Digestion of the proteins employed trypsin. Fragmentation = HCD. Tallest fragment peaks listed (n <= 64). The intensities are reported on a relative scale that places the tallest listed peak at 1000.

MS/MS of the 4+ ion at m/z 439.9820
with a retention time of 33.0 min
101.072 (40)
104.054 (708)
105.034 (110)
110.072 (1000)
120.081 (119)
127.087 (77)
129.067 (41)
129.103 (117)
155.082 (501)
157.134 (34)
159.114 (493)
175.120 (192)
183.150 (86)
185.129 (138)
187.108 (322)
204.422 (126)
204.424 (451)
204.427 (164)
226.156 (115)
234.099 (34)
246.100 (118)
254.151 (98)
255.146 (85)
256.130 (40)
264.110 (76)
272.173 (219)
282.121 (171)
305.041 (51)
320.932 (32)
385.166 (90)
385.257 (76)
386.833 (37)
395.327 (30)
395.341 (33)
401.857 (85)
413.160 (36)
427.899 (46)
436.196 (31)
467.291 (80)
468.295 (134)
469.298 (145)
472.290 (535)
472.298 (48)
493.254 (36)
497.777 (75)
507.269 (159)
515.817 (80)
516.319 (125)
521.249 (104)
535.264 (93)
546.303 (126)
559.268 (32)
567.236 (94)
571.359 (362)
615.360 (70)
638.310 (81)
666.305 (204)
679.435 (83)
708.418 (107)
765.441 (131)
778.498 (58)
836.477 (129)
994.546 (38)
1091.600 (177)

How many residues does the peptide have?
Residue count: 18.

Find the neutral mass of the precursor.
Evaluating 4 × (m/z − 1.00728) gives 1755.899 Da.

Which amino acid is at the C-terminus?
R, that is, arginine.

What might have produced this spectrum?
#1 MGSHPGVPGTAGHVSIPR [very high]

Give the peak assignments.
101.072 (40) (internal AG-CO)
104.054 (708) (immonium M)
105.034 (110) (unknown)
110.072 (1000) (immonium H)
120.081 (119) (unknown)
127.087 (77) (internal PG-CO)
129.067 (41) (internal AG)
129.103 (117) (unknown)
155.082 (501) (internal PG)
157.134 (34) (unknown)
159.114 (493) (internal VS-CO)
175.120 (192) (y1)
183.150 (86) (unknown)
185.129 (138) (unknown)
187.108 (322) (internal VS)
204.422 (126) (unknown)
204.424 (451) (unknown)
204.427 (164) (unknown)
226.156 (115) (unknown)
234.099 (34) (unknown)
246.100 (118) (unknown)
254.151 (98) (internal PGV)
255.146 (85) (y2-NH3)
256.130 (40) (internal PGT)
264.110 (76) (internal GSH-H2O)
272.173 (219) (y2)
282.121 (171) (internal GSH)
305.041 (51) (unknown)
320.932 (32) (unknown)
385.166 (90) (a4)
385.257 (76) (y3)
386.833 (37) (unknown)
395.327 (30) (unknown)
395.341 (33) (unknown)
401.857 (85) (unknown)
413.160 (36) (b4)
427.899 (46) (unknown)
436.196 (31) (unknown)
467.291 (80) (unknown)
468.295 (134) (unknown)
469.298 (145) (unknown)
472.290 (535) (y4)
472.298 (48) (unknown)
493.254 (36) (unknown)
497.777 (75) (y10++)
507.269 (159) (unknown)
515.817 (80) (unknown)
516.319 (125) (unknown)
521.249 (104) (internal PGTAGH)
535.264 (93) (unknown)
546.303 (126) (y11++)
559.268 (32) (unknown)
567.236 (94) (b6)
571.359 (362) (y5)
615.360 (70) (unknown)
638.310 (81) (a7)
666.305 (204) (b7)
679.435 (83) (unknown)
708.418 (107) (y6)
765.441 (131) (y7)
778.498 (58) (unknown)
836.477 (129) (y8)
994.546 (38) (y10)
1091.600 (177) (y11)

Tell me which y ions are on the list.
y1, y2, y3, y4, y5, y6, y7, y8, y10 and y11.

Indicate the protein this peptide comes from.
Paired box protein Pax-1 (PAX1, P15863), residues 267 to 284.

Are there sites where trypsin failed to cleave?
Zero.

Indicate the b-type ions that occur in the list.
b4, b6 and b7.